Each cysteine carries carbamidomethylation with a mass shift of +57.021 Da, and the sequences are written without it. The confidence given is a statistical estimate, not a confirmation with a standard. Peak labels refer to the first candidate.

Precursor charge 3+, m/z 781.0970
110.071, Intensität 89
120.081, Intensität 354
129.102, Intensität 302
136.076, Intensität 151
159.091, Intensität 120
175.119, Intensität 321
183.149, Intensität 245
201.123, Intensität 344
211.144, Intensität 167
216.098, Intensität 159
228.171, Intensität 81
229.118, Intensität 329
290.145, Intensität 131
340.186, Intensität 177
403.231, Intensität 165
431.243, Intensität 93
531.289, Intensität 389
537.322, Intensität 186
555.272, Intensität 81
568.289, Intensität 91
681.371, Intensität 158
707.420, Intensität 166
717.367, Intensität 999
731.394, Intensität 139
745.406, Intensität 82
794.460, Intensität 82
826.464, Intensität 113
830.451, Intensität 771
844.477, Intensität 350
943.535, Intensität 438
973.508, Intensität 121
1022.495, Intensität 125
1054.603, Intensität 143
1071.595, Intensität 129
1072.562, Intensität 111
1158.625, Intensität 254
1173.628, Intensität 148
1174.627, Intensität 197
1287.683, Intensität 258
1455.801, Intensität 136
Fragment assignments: {"W immonium": 159.091, "y(1)": 175.119, "internal-TV": 201.123, "b(2)-NH3": 211.144, "internal-SQ": 216.098, "b(2)": 228.171, "internal-DL": 229.118, "y(2)": 290.145, "internal-PIE": 340.186, "y(3)": 403.231, "y(4)": 531.289, "y(5)": 717.367, "b(7)": 731.394, "b(8)-H2O": 826.464, "y(6)": 830.451, "b(8)": 844.477, "y(7)": 943.535, "y(8)": 1071.595, "y(9)": 1158.625}
Best candidate: VKTSTVDLPIESQLLWQLDR
Confidence in the match: 99%
Mods: none; Elemental formula: C105H173N27O33; Theoretical neutral mass: 2340.2689 Da; Precursor error: +0.1 ppm; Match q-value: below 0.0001

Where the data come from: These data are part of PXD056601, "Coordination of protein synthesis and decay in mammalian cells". The sample is from Mus musculus. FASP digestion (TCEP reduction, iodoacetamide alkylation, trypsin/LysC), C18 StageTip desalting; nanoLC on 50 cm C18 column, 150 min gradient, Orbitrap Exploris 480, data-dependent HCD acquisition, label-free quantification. Digestion of the proteins employed trypsin. MS/MS on Orbitrap Exploris 480, fragmentation by HCD.